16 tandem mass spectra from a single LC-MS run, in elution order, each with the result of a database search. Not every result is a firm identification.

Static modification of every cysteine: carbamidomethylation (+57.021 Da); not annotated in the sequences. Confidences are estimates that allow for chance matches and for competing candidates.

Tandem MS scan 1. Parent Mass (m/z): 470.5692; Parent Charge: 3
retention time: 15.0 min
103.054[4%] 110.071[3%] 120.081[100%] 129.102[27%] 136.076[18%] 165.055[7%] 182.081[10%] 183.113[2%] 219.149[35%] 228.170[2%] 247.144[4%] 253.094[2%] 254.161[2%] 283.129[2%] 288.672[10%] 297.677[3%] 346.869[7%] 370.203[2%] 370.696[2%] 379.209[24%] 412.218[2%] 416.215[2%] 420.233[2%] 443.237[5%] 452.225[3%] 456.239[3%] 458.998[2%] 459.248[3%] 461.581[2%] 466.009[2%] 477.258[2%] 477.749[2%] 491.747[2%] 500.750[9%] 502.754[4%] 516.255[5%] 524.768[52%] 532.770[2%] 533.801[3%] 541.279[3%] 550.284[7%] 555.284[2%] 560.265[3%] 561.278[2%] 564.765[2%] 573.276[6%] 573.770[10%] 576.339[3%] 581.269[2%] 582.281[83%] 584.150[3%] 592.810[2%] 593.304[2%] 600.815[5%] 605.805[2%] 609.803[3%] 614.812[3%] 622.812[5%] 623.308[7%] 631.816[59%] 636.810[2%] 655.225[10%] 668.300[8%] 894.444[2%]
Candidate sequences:
1) FVDHNRRTTTY - 0.95
Formula: C61H92N20O19 | Precursor neutral mass: 1408.686 Da
Fragment ions: 120.08 (imm. F); 582.28 (y9^2); 631.82 (y10^2); 524.77 (y8^2); 219.15 (a2); 136.08 (imm. Y); 573.77 (y9-17^2); 182.08 (y1); 623.31 (y10-18^2 isotope); 573.28 (y9-18^2); 622.81 (y10-18^2); 516.26 (y8-17^2); 247.14 (b2); 614.81 (b10^2); 110.07 (imm. H); 456.24 (y7^2); 605.81 (b10-18^2); 555.28 (b9-18^2); 894.44 (y7-17); 283.13 (y2); 253.09 (internal DH)

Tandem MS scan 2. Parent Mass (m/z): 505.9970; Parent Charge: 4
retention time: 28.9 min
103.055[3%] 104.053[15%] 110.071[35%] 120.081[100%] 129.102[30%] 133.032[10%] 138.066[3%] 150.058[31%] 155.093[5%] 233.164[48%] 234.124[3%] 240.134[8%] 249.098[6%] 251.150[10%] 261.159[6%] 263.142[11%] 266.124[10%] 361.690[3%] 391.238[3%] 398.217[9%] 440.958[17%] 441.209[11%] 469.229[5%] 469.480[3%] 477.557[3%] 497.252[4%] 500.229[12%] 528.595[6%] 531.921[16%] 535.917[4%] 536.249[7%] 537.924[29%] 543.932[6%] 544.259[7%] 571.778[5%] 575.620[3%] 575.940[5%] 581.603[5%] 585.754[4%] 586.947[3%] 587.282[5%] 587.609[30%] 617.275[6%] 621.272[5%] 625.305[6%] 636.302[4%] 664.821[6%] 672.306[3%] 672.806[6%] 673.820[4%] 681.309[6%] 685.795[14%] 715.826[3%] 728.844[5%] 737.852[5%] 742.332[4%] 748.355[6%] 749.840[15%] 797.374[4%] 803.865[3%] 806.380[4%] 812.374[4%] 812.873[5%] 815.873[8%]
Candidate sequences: no peptide assigned
Precursor neutral mass: 2019.959 Da

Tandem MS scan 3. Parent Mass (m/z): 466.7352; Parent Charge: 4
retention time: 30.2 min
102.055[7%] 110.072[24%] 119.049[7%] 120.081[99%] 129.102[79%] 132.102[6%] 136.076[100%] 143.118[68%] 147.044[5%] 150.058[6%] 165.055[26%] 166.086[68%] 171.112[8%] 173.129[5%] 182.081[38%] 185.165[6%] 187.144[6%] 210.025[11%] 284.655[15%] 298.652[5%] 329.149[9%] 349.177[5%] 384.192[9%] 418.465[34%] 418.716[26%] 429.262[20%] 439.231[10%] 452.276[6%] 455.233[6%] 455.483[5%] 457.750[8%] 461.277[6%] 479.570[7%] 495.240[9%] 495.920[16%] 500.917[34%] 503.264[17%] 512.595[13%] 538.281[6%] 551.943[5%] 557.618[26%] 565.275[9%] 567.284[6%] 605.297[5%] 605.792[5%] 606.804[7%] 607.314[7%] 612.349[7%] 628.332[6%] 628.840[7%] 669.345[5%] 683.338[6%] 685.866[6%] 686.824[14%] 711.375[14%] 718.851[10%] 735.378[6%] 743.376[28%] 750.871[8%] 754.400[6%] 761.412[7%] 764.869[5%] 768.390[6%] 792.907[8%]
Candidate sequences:
1) GIKCHENSPRKEVYF - 0.75
Precursor neutral mass: 1862.912 Da
Fragment ions: 136.08 (imm. Y); 120.08 (imm. F); 166.09 (y1); 143.12 (a2); 110.07 (imm. H); 512.60 (b13^3); 718.85 (b12^2); 329.15 (y2); 565.28 (y13^3); 171.11 (b2); 102.06 (imm. E); 479.57 (b12^3); 768.39 (b13^2); 455.23 (internal NSPR); 298.65 (b5^2)

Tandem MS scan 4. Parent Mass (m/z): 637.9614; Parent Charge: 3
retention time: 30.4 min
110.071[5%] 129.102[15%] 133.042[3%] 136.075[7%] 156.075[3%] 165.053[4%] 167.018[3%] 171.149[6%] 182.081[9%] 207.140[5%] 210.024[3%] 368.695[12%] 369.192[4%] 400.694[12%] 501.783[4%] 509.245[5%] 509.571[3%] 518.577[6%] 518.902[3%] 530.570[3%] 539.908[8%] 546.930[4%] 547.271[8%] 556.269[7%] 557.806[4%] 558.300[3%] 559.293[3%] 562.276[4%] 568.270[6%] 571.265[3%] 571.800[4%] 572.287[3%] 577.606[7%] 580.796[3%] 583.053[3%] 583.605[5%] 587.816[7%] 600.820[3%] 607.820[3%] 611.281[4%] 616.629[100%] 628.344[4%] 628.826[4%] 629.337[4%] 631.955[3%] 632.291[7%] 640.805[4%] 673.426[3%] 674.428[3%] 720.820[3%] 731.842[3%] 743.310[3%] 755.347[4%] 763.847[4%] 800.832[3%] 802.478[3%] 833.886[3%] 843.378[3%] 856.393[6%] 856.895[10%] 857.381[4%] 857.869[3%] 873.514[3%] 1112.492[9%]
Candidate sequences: unidentified
Precursor neutral mass: 1910.862 Da

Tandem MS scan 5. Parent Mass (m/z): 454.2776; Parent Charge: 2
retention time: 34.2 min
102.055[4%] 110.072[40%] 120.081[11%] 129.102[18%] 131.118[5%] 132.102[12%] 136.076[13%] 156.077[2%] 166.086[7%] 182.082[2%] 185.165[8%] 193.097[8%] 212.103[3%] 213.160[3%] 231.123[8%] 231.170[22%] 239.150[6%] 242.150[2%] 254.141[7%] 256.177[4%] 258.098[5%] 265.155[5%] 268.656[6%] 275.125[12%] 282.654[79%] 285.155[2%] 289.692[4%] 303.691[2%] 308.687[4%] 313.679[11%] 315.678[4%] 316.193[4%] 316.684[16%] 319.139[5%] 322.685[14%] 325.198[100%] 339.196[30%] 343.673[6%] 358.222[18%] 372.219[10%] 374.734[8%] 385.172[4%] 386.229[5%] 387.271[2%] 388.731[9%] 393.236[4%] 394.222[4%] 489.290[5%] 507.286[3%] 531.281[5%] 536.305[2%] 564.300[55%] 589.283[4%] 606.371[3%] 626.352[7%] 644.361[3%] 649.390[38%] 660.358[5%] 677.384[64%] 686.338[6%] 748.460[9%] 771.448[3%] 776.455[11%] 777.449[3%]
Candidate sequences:
1) VRHNGIVL - 0.90
Formula: C40H70N14O10 | Precursor neutral mass: 906.541 Da
Fragment ions: 282.65 (b5^2); 677.38 (b6); 564.30 (b5); 110.07 (imm. H); 649.39 (a6); 339.20 (b6^2); 231.17 (y2); 132.10 (y1); 776.46 (b7); 388.73 (b7^2); 748.46 (a7); 254.14 (b4^2); 239.15 (b2-17); 660.36 (b6-17); 393.24 (b3); 256.18 (b2); 213.16 (y2-18); 285.16 (internal NGI); 536.31 (a5)

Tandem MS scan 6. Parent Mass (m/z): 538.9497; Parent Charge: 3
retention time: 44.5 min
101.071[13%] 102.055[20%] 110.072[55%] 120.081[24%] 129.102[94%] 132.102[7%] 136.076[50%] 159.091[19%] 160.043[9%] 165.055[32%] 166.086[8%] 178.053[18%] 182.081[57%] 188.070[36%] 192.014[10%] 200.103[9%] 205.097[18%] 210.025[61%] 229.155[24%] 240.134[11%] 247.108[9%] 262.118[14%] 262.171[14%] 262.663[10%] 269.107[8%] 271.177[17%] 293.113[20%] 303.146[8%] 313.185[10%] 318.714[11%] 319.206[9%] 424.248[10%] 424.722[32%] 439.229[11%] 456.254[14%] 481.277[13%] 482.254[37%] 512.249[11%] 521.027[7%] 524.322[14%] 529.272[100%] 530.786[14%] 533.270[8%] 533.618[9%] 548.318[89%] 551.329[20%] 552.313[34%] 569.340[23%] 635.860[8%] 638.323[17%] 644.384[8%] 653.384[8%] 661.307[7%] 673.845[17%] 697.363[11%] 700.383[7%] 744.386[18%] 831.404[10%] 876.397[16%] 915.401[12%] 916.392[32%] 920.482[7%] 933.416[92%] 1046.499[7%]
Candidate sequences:
1) QKAQIIGSQRENGW - 0.99
Formula: C69H111N23O22 | Precursor neutral mass: 1613.827 Da
Fragment ions: 933.42 (y8); 552.31 (b5-17); 916.39 (y8-17); 120.08 (b2-18^2); 569.34 (b5); 102.06 (imm. E); 551.33 (b5-18); 159.09 (imm. W); 205.10 (y1); 876.40 (y7); 456.25 (b4); 262.12 (y2); 101.07 (a1); 915.40 (y8-18); 240.13 (b2-17); 439.23 (b4-17); 697.36 (b13-17^2); 313.19 (internal AQI); 533.27 (p-17^3); 1046.50 (y9); 661.31 (y5)

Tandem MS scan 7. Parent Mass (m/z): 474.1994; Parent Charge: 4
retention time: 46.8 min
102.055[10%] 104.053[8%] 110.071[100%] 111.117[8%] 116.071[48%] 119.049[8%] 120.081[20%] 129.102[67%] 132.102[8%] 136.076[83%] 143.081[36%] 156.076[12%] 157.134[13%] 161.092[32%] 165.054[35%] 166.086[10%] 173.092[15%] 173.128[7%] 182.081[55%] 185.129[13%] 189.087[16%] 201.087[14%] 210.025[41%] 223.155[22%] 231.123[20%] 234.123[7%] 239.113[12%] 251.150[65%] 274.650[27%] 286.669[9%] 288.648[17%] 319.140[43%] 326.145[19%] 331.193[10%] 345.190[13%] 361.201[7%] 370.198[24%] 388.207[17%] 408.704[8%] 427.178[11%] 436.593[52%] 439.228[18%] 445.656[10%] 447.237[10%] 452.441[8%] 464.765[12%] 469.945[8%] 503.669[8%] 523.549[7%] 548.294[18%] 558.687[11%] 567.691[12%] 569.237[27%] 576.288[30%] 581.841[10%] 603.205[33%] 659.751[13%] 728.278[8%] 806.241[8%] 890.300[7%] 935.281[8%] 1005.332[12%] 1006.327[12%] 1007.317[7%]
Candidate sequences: unknown
Precursor neutral mass: 1892.768 Da

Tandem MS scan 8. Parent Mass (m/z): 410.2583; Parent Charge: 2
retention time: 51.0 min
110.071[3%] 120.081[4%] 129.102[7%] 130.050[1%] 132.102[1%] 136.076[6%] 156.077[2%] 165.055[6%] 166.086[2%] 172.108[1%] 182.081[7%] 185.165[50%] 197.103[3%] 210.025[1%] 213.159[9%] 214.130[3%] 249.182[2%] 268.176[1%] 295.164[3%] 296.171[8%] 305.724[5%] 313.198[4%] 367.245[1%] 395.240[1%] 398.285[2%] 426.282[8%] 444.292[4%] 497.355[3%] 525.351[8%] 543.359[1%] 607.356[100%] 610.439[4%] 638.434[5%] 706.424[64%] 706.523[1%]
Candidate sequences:
1) IVGRVLY - 0.85
Formula: C39H66N10O9 | Precursor neutral mass: 818.502 Da
Fragment ions: 607.36 (y5); 706.42 (y6); 185.17 (a2); 213.16 (b2); 426.28 (b4); 525.35 (b5); 182.08 (y1); 136.08 (imm. Y); 638.43 (b6); 610.44 (a6); 313.20 (internal VGR); 214.13 (internal GR); 497.36 (a5); 295.16 (y2); 398.29 (a4)

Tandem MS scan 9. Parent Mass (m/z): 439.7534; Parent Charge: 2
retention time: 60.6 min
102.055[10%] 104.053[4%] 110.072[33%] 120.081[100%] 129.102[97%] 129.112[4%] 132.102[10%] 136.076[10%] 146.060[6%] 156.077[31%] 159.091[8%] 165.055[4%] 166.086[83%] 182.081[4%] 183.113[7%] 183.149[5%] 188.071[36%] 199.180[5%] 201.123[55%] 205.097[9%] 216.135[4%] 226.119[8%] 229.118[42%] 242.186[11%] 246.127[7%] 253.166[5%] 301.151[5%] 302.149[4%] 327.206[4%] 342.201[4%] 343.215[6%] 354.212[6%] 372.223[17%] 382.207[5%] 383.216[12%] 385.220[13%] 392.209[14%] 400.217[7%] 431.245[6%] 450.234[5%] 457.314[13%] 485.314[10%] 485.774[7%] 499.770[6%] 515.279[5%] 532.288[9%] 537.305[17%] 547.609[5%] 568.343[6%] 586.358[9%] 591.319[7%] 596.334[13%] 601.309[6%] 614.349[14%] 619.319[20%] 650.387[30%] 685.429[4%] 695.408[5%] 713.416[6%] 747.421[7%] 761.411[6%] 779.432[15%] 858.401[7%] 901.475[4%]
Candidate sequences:
1) VEIKGSVF - 0.95
Formula: C41H67N9O12 | Precursor neutral mass: 877.492 Da
Fragment ions: 120.08 (imm. F); 166.09 (y1); 201.12 (a2); 229.12 (b2); 650.39 (y6); 537.31 (y5); 372.22 (internal KGSV); 779.43 (y7); 614.35 (b6); 596.33 (b6-18); 242.19 (internal IK); 102.06 (imm. E); 586.36 (a6); 713.42 (b7); 761.41 (y7-18); 431.25 (p-17^2); 695.41 (b7-18); 342.20 (b3); 685.43 (a7)

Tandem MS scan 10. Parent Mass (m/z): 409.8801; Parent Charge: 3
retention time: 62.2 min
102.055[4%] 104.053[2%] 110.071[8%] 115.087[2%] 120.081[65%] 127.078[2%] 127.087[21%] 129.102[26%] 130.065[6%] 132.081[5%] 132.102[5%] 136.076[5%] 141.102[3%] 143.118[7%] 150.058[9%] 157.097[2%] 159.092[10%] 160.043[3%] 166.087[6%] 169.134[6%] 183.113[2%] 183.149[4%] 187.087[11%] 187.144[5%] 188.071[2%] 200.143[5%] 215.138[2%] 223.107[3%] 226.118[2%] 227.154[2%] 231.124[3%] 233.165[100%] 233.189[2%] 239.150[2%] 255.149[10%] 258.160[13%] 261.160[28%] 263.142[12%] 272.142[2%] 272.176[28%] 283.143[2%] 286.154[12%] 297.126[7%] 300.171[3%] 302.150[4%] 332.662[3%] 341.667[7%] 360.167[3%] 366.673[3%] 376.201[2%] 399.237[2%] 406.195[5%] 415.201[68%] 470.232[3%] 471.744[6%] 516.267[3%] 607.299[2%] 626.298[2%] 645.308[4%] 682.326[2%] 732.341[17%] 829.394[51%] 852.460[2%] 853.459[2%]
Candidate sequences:
1) VWIPSERHGF - 0.99
Formula: C58H82N16O14 | Precursor neutral mass: 1226.618 Da
Fragment ions: 415.20 (y7^2); 120.08 (imm. F); 829.39 (y7); 272.18 (internal WI-28); 732.34 (y6); 258.16 (a2); 286.15 (b2); 159.09 (imm. W); 110.07 (imm. H); 471.74 (y8^2); 166.09 (y1); 406.20 (y7-18^2); 102.06 (imm. E); 645.31 (y5); 516.27 (y4); 300.17 (internal WI); 223.11 (y2); 360.17 (y3); 366.67 (y6^2); 470.23 (internal PSER); 399.24 (b3)

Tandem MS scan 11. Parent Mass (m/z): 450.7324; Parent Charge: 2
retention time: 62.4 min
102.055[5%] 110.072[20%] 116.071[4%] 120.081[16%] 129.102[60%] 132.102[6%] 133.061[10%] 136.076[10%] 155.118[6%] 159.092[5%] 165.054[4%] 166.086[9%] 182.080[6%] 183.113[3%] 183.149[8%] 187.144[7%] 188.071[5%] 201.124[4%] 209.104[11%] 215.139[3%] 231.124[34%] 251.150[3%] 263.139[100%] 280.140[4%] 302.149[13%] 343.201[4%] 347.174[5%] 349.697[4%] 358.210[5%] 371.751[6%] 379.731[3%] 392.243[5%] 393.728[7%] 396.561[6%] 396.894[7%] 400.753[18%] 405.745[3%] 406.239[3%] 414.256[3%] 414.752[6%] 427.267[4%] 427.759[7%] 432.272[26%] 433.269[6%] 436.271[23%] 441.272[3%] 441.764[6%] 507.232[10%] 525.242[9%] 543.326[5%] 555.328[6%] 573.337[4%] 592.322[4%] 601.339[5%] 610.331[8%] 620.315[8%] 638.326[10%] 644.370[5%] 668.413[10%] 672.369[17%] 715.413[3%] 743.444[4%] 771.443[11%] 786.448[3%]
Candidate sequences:
1) HAATGSLPF - 0.85
Formula: C41H61N11O12 | Precursor neutral mass: 899.450 Da
Fragment ions: 263.14 (y2); 110.07 (imm. H); 120.08 (imm. F); 209.10 (b2); 507.23 (b6-18); 638.33 (b7); 525.24 (b6); 166.09 (y1); 610.33 (a7); 620.32 (b7-18); 358.21 (y3-18); 280.14 (b3)

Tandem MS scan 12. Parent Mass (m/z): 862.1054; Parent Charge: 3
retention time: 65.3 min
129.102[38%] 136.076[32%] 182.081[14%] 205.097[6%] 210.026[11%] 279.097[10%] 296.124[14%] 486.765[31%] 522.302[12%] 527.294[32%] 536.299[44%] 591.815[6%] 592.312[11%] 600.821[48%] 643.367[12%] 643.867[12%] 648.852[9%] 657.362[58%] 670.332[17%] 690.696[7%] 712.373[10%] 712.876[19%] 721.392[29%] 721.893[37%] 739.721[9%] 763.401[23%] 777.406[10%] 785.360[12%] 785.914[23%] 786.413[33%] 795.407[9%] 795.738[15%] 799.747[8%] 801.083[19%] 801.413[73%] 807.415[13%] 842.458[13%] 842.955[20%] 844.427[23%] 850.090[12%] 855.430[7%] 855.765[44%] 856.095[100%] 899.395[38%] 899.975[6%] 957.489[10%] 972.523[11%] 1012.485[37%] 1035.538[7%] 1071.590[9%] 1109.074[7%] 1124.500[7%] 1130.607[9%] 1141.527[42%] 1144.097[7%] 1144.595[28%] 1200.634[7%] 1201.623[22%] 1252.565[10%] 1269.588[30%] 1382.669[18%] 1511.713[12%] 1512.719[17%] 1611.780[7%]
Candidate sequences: unassigned
Precursor neutral mass: 2583.294 Da

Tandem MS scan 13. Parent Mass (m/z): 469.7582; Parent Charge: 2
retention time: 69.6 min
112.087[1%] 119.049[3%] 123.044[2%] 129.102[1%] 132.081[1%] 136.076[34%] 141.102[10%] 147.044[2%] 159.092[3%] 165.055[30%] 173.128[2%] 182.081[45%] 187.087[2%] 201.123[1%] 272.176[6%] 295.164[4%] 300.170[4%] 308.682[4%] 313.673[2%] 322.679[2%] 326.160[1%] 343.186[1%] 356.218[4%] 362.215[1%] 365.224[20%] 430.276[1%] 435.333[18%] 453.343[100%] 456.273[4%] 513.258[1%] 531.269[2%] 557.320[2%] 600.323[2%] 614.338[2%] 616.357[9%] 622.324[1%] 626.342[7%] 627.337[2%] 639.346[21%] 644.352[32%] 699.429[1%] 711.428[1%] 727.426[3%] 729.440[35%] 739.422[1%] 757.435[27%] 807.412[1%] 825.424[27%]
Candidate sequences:
1) LWRTSLY - 0.95
Formula: C45H67N11O11 | Precursor neutral mass: 937.502 Da
Fragment ions: 182.08 (y1); 729.44 (a6); 136.08 (imm. Y); 644.35 (b5); 757.44 (b6); 825.42 (y6); 639.35 (y5); 616.36 (a5); 626.34 (b5-18); 272.18 (a2); 300.17 (b2); 456.27 (b3); 295.16 (y2); 159.09 (imm. W); 531.27 (internal WRTS); 173.13 (internal SL-28); 557.32 (b4); 313.67 (b5-18^2); 322.68 (b5^2); 622.32 (y5-17); 739.42 (b6-18); 807.41 (y6-18); 112.09 (imm. R-17); 201.12 (internal SL); 343.19 (internal WR)

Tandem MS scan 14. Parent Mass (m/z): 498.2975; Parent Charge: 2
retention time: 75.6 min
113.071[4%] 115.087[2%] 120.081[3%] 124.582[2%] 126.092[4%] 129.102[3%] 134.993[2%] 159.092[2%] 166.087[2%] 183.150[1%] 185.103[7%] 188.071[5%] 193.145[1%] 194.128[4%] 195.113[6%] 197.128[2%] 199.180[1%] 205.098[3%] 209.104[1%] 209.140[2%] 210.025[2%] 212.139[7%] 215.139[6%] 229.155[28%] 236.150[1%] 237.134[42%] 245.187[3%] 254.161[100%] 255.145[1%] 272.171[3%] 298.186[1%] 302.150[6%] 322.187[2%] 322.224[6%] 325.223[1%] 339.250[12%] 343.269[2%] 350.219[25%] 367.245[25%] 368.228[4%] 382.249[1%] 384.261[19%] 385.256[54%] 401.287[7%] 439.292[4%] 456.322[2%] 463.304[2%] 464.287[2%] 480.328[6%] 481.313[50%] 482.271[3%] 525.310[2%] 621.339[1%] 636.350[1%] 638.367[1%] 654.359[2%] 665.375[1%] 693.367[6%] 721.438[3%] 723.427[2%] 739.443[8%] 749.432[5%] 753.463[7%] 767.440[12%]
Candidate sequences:
1) ELPRGTLPL - 0.35
Precursor neutral mass: 994.580 Da
Fragment ions: 229.16 (y2); 767.44 (b7); 739.44 (a7); 753.46 (y7); 215.14 (a2); 749.43 (b7-18); 368.23 (y7-18^2); 654.36 (b6); 636.35 (b6-18)

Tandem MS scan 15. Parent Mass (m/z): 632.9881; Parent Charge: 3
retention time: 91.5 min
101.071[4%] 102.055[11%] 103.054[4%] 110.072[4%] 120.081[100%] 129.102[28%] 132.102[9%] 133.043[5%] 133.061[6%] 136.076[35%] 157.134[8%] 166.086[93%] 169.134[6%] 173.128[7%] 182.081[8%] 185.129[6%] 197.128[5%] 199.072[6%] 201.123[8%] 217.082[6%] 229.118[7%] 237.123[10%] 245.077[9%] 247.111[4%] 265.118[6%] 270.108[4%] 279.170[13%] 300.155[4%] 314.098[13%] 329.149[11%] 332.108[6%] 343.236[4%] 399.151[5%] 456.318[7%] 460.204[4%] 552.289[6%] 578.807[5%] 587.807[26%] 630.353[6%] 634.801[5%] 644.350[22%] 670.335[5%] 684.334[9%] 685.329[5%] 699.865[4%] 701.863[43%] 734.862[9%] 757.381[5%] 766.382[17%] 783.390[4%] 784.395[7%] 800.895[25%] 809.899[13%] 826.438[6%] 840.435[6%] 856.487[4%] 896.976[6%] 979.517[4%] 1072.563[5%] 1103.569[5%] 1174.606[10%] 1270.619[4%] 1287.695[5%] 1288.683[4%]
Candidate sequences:
1) SDKESVRTSLALDESLF - 0.98
Formula: C81H133N21O31 | Precursor neutral mass: 1895.942 Da
Fragment ions: 120.08 (imm. F); 166.09 (y1); 701.86 (b13^2); 587.81 (b11^2); 800.90 (b15-18^2); 644.35 (b12^2); 766.38 (b14^2); 809.90 (b15^2); 279.17 (y2); 314.10 (internal DES-18); 102.06 (imm. E); 1174.61 (b11); 245.08 (internal DE); 201.12 (internal SL); 157.13 (internal LA-28); 229.12 (internal LD); 173.13 (internal SL-28); 784.40 (b7-18); 265.12 (b5-18^2); 332.11 (internal DES); 552.29 (b10^2); 185.13 (internal LA); 217.08 (internal ES); 199.07 (internal ES-18); 1287.70 (b12); 578.81 (b11-18^2); 757.38 (b14-18^2); 1103.57 (b10); 460.20 (b4); 300.16 (internal ALD)

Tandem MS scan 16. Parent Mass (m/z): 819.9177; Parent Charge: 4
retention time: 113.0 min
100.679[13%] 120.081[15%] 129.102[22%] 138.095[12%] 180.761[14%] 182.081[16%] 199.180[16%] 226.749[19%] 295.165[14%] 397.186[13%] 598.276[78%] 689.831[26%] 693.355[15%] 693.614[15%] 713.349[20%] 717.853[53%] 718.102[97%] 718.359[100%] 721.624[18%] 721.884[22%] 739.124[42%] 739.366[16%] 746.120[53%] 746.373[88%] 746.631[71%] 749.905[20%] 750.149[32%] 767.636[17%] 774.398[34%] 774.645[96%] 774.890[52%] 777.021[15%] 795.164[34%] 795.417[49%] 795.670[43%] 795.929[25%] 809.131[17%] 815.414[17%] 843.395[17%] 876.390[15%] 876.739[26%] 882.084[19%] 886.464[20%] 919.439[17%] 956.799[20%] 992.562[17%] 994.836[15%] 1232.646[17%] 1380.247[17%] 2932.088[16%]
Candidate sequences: unassigned
Precursor neutral mass: 3275.642 Da

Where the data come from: The sample was taken from Homo sapiens. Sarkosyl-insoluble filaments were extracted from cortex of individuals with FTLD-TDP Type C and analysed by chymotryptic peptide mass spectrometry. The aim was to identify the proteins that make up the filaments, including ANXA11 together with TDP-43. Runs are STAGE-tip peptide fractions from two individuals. Digested with chymotrypsin. Note that the data were acquired on Q Exactive Plus with HCD fragmentation.